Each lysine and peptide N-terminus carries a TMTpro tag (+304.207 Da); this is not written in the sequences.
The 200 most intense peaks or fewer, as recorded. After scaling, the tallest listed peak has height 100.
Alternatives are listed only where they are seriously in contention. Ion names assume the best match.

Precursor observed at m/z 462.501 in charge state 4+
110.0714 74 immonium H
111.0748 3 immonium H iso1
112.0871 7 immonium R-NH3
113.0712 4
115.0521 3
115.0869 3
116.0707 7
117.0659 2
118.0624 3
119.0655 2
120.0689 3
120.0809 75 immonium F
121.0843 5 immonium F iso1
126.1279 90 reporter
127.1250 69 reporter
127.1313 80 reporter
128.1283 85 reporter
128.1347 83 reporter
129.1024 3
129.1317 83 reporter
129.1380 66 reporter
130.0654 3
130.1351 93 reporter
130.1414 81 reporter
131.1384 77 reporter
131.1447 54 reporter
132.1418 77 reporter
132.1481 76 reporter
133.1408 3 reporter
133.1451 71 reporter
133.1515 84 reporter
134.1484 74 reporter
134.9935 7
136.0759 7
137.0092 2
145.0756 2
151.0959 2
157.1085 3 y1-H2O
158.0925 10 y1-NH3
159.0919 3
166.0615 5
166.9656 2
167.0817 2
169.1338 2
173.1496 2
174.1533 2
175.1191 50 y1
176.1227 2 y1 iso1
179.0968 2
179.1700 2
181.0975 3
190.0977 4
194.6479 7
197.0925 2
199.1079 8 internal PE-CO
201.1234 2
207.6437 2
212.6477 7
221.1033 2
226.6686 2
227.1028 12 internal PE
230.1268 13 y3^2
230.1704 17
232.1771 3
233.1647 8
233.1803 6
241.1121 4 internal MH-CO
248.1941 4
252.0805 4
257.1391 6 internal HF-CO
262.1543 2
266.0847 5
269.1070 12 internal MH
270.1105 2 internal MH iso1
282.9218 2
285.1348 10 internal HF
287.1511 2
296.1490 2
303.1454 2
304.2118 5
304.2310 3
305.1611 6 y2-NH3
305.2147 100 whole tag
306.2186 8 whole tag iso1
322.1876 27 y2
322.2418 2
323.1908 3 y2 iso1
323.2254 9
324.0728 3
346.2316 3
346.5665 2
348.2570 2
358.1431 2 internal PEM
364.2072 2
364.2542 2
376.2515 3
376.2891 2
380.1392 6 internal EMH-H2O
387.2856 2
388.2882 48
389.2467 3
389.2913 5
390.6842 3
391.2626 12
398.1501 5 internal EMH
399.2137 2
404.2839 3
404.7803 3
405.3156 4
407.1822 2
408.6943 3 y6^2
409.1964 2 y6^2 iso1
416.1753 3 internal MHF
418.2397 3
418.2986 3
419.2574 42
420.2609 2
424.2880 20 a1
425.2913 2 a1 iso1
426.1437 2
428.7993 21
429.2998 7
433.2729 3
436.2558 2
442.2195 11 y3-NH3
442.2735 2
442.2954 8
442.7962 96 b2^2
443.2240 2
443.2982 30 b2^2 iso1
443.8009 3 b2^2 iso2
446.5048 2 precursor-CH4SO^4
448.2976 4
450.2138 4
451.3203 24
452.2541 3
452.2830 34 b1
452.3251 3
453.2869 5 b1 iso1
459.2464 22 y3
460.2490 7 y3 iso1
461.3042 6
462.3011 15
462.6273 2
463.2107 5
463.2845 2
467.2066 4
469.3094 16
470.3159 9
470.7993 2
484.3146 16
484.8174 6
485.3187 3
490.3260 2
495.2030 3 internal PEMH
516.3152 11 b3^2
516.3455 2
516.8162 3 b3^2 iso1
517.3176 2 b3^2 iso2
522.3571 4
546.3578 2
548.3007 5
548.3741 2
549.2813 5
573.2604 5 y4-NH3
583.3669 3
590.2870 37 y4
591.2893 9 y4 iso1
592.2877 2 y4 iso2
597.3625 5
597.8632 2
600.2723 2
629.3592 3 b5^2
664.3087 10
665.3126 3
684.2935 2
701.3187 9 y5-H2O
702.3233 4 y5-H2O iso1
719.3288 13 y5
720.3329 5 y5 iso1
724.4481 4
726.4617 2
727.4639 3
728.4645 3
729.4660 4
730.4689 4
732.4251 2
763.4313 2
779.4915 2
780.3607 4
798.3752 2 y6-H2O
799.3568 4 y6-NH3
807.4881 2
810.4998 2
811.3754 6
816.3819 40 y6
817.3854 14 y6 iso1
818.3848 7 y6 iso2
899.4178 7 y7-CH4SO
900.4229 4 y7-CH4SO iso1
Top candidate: FKM[Oxidation]PEMHFR
Estimated probability: 99%
Mods: oxidation on M3
Intensity explained: 78%
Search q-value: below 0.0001
Order not fixed by the main ion series: none

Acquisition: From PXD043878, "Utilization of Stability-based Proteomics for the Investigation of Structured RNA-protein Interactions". This sample is of Homo sapiens origin. Recorded for this sample: strain: LNCaP; material: nuclear lysate. The protein sample was treated with trypsin for digestion. Instrument = Orbitrap Exploris 480; fragmentation = HCD.